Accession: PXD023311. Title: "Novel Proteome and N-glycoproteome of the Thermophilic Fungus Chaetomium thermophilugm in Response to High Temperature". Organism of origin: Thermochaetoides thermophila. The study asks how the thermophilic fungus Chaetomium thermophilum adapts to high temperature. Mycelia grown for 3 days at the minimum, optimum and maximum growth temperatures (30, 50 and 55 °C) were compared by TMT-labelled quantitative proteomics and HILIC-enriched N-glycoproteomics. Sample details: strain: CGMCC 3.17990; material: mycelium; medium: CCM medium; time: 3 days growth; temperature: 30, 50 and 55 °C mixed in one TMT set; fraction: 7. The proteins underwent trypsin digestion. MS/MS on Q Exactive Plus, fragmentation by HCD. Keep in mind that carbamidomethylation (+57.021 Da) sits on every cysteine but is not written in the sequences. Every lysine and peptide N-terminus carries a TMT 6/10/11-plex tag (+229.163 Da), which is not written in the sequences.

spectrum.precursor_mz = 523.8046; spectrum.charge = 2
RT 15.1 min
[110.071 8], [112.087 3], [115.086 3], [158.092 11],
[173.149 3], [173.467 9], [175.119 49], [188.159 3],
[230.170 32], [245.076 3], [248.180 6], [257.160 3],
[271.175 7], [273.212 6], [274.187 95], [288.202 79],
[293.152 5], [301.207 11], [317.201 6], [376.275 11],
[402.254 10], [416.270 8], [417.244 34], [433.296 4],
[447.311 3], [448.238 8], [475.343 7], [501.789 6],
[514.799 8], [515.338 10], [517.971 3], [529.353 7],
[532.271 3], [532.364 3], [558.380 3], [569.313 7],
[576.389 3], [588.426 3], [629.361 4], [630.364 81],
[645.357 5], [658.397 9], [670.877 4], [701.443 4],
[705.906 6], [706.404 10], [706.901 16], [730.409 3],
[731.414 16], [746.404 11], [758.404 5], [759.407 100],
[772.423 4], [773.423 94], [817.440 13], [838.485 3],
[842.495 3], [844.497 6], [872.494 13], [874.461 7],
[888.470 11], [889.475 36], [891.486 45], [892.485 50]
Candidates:
  ATIDEIR - toss-up
  ATIDELR - long shot
Observed mass: 1045.595 Da
Assigned peaks (best match):
759.41: b5
630.36: b4
288.20: y2
175.12: y1
417.24: y3
230.17: whole tag
731.41: a5
872.49: b6
158.09: y1-NH3
301.21: b1
746.40: y6
515.34: b3
402.25: b2
514.80: prec-H2O^2
271.18: y2-NH3
844.50: a6
273.21: a1
645.36: y5
112.09: imm(R-NH3)
245.08: int. DE
532.27: y4